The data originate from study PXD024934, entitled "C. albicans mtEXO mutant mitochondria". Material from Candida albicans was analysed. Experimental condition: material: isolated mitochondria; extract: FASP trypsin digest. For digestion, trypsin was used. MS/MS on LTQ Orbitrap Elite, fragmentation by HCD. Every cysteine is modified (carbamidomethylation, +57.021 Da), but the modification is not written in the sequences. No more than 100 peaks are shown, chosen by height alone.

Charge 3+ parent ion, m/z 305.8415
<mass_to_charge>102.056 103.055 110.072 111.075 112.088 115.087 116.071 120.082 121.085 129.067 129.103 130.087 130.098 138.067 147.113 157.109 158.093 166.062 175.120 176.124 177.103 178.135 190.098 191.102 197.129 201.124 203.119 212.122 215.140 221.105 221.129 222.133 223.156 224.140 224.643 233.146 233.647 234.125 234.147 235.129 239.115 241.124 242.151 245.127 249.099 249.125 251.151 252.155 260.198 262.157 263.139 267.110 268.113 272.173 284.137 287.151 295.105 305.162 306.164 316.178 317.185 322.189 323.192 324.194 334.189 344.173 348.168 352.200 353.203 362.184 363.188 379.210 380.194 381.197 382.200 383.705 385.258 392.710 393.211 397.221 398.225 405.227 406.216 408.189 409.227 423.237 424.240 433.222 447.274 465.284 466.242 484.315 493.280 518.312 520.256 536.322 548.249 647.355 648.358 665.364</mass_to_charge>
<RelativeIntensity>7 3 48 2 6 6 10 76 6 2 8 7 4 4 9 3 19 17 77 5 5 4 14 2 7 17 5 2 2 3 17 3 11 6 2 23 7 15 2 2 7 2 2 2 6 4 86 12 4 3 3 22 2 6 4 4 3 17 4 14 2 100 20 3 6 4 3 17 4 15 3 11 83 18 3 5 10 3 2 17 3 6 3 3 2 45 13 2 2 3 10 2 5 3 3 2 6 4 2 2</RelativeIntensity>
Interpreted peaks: y1 +R at 175.120; y2 +F at 322.189; y3 +T at 423.237; y3²⁺ at 212.122; y4 +I at 536.322; y5 +E at 665.364; b2 +LH at 251.151; b3 +E at 380.194; b4 +I at 493.280; y1-H2O at 157.109; y1-NH3 at 158.093; y3-H2O at 405.227; y3-H2O²⁺ at 203.119; y4-H2O at 518.312; y5-H2O at 647.355; y6-H2O²⁺ at 392.710; b3-H2O at 362.184; a2 at 223.156; a3 at 352.200; a4 at 465.284; internal IT-H2O at 197.129; internal IT at 215.140; internal TF-CO at 221.129; internal HE-CO at 239.115; internal HE-H2O at 249.099; internal TF at 249.125; internal HE at 267.110; immonium E at 102.056; immonium H at 110.072; immonium R-NH3 at 112.088; immonium F at 120.082; immonium H isotope at 111.075; immonium F isotope at 121.085; y1 isotope at 176.124; internal TF-CO isotope at 222.133; b2 isotope at 252.155; internal HE isotope at 268.113; y2 isotope at 323.192; y2 2nd isotope at 324.194; a3 isotope at 353.203; b3-H2O isotope at 363.188; b3 isotope at 381.197; b3 2nd isotope at 382.200; y6-H2O²⁺ isotope at 393.211; y3 isotope at 424.240; y5-H2O isotope at 648.358
Suggested sequence: LHEITFR
Reliability: 0.99
Chemical formula: C42H66N12O11
Error: +5.7 ppm
Intensity explained: 70%
Bond coverage: 5 of 6
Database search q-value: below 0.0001
Species: Candida albicans
Precursor neutral mass: 914.503 Da